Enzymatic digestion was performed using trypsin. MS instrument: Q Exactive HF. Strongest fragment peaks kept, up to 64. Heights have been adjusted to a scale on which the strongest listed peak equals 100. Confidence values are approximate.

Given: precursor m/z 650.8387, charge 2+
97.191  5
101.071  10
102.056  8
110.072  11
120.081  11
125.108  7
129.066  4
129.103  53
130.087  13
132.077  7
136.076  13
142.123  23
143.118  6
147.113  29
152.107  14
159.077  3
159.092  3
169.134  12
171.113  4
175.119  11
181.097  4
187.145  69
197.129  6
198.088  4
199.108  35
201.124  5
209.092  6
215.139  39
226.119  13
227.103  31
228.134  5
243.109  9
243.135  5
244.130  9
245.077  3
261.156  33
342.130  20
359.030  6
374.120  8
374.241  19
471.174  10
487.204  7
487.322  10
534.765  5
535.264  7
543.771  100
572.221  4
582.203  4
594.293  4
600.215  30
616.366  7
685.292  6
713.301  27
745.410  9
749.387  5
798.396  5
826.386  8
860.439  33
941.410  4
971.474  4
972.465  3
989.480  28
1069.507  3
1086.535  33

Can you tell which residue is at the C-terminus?
K, that is, lysine.

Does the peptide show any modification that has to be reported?
No reportable modification.

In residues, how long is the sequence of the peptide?
It contains 11 residues.

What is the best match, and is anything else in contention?
LTPEDEEILNK
Conf.: almost certain

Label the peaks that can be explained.
102.056: immonium E
129.103: y1-H2O
130.087: y1-NH3
147.113: y1
171.113: internal-TP-CO
181.097: internal-TP-H2O
187.145: a2
197.129: b2-H2O
199.108: internal-TP
209.092: internal-PE-H2O
215.139: b2
227.103: internal-PE
228.134: internal-LN
243.135: internal-EI
244.130: y2-NH3
245.077: internal-ED
261.156: y2
342.130: internal-PED
374.120: internal-EDE
374.241: y3
471.174: internal-PEDE
487.204: internal-DEEI
487.322: y4
534.765: y9-H2O++
543.771: y9++
594.293: y10++
600.215: internal-PEDEE
616.366: y5
713.301: internal-PEDEEI
745.410: y6
860.439: y7
971.474: y8-H2O
989.480: y8
1069.507: y9-NH3
1086.535: y9

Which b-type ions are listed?
b2.

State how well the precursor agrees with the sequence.
By calculation the m/z is 650.8352, which means an error of +5.4 ppm.

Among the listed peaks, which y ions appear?
y1, y2, y3, y4, y5, y6, y7, y8, y9 and y10.